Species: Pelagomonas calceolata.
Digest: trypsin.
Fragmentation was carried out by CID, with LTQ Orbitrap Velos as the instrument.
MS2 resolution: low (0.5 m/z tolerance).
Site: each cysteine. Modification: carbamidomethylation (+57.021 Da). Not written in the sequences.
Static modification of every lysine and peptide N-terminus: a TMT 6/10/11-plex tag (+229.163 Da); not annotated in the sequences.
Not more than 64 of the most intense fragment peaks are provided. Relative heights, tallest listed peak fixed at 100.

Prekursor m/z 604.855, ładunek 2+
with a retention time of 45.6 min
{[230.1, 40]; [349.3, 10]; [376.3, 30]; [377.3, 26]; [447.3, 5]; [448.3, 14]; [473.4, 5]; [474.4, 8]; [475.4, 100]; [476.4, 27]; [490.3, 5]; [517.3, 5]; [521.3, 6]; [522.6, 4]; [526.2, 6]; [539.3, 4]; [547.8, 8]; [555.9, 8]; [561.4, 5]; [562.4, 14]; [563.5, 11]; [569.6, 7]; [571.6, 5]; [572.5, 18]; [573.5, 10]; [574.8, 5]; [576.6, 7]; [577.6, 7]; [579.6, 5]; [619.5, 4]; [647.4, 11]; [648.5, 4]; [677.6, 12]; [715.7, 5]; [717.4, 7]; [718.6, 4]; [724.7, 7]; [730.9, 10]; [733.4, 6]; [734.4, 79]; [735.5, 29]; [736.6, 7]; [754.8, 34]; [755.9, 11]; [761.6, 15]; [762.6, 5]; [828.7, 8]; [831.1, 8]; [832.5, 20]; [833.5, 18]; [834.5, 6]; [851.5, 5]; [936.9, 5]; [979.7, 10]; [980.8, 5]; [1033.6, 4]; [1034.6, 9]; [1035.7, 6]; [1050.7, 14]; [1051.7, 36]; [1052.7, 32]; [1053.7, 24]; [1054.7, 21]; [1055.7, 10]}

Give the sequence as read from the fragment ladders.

The neutral mass calculated from the precursor m/z 604.855 and charge 2+ is 1207.695 Da.

y-ion series, C-terminus onward, starting at 19.018 (water plus a proton):
y1 376.3: +357.3 = K(+229.16)
y2 475.4: +99.1 = V
y4 647.4: +172.0 = a gap that may be A + T, or D + G (this step gives no order)
y5 761.6: +114.2 = N
y6 832.5: +70.9 = A
Delta mass, final y ion to intact peptide (MH+): 376.2 = F with the terminal +229.16

b series (read from the N-terminus; start 1.007, a proton):
b1 377.3: +376.3 = F with the terminal +229.16
b2 448.3: +71.0 = A
b3 562.4: +114.1 = N
b4 619.5: +57.1 = G
b5 734.4: +114.9 = D
b6 833.5: +99.1 = V
Step from the final b ion to the whole peptide (MH+ - H2O): 357.2 = K(+229.16)

Matched to FANGDVK, 1207.697 Da calc.

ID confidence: 99%
Ion assignments:
| m/z | ion |
|---|---|
| 475.4 | y2 |
| 734.4 | b5 |
| 376.3 | y1 |
| 735.5 | b5 M+1 |
| 476.4 | y2 M+1 |
| 377.3 | b1 |
| 832.5 | y6 |
| 572.5 | y3-H2O |
| 833.5 | b6 |
| 761.6 | y5 |
| 448.3 | b2 |
| 562.4 | b3 |
| 647.4 | y4 |
| 349.3 | a1 |
| 717.4 | b5-NH3 |
| 834.5 | b6 M+1 |
| 762.6 | y5 M+1 |
| 648.5 | y4 M+1 |
| 619.5 | b4 |